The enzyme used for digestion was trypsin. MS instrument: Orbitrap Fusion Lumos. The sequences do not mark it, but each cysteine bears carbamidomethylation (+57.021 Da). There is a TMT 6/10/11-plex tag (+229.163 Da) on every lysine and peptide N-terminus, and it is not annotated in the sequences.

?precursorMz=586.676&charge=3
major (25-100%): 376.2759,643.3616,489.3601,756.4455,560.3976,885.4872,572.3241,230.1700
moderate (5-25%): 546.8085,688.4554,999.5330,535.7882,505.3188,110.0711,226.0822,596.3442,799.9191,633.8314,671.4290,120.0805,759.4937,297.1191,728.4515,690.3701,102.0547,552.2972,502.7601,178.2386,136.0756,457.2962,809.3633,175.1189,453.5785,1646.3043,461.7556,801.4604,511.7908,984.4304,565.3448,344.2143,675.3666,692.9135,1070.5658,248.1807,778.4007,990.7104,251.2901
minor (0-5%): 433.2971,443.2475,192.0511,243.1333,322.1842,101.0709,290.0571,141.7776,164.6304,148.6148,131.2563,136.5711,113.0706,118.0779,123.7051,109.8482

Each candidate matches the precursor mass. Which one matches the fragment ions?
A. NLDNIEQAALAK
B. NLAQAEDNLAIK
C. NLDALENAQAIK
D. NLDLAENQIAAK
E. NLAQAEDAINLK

Candidate C: NLDALENAQAIK.

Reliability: confident
Peak identities: 101.0709 [imm. Q] | 102.0547 [imm. E] | 230.1700 [cleaved tag] | 243.1333 [int(LE)] | 344.2143 [b1+] | 376.2759 [y1+] | 457.2962 [b2+] | 489.3601 [y2+] | 560.3976 [y3+] | 572.3241 [b3+] | 643.3616 [b4+] | 671.4290 [y4-NH3+] | 688.4554 [y4+] | 728.4515 [a5+] | 756.4455 [b5+] | 759.4937 [y5+] | 885.4872 [b6+] | 999.5330 [b7+] | 1070.5658 [b8+]